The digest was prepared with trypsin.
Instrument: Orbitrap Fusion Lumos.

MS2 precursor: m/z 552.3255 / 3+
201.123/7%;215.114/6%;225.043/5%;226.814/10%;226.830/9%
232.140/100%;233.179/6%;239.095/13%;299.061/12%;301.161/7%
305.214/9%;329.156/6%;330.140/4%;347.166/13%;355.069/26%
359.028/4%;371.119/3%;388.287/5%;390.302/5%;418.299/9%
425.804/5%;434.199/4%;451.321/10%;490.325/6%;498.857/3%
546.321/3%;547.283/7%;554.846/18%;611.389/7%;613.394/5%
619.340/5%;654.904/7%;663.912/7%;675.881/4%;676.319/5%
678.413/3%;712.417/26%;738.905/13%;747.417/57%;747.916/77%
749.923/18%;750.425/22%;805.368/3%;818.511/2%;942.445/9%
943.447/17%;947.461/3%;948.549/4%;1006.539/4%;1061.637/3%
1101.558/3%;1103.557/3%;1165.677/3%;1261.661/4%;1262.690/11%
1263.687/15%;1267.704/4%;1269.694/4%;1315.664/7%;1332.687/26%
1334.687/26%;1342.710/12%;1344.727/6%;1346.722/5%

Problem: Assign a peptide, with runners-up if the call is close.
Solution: [+304.2071]-IK[+304.2071]EELSN[+0.9840]GR
Reliability: confident, 99%

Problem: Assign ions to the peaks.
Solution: y2 = 232.14, b7++ = 712.42, b4++ = 554.85, y3 = 347.17, whole tag = 305.21, b1 = 418.30, y5 = 547.28, b6++ = 654.90, b5++ = 611.39, y2-NH3 = 215.11, b3++ = 490.33, y3-H2O = 329.16, y8++ = 619.34, a1 = 390.30, y6 = 676.32, b2++ = 425.80, y3-NH3 = 330.14, y4 = 434.20, precursor-H2O+++ = 546.32, y7 = 805.37

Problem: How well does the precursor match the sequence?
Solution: We calculate m/z 552.3255, so the error is 0.0 ppm.

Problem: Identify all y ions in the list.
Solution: y2, y3, y4, y5, y6, y7 and y8.